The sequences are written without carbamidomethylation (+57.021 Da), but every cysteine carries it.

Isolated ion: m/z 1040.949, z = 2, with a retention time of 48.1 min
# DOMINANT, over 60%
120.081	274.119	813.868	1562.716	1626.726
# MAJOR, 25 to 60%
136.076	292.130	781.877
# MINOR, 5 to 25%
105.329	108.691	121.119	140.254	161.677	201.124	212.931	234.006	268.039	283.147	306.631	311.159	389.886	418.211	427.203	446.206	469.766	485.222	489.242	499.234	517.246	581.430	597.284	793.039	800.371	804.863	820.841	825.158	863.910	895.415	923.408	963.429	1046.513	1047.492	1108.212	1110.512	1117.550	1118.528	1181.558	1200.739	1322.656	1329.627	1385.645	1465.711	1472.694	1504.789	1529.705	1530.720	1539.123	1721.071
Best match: GSFYPGSGFAFYSLDYM[Oxidation]R
Certainty: probable
Calculated monoisotopic mass: 2079.9037 Da; Bond coverage: 10 of 17; Precursor neutral mass: 2079.883 Da
Identified fragments:
120.081  imm(F)
136.076  imm(Y)
201.124  int. SL
274.119  b3-H2O
292.130  b3
446.206  int. PGSGF
485.222  y3
517.246  int. PGSGFA
781.877  y14-CH4SO(2+)
800.371  y6
804.863  y14-H2O(2+)
813.868  y14(2+)
895.415  y15(2+)
963.429  y7
1110.512  y8
1181.558  y9
1385.645  y11
1472.694  y12
1529.705  y13
1530.720  y13 13C
1626.726  y14

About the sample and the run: The material is from Homo sapiens. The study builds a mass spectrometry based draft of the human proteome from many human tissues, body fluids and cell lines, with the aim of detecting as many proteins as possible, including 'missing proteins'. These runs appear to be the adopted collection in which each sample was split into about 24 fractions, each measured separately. The protease here was trypsin. Fragmentation | HCD.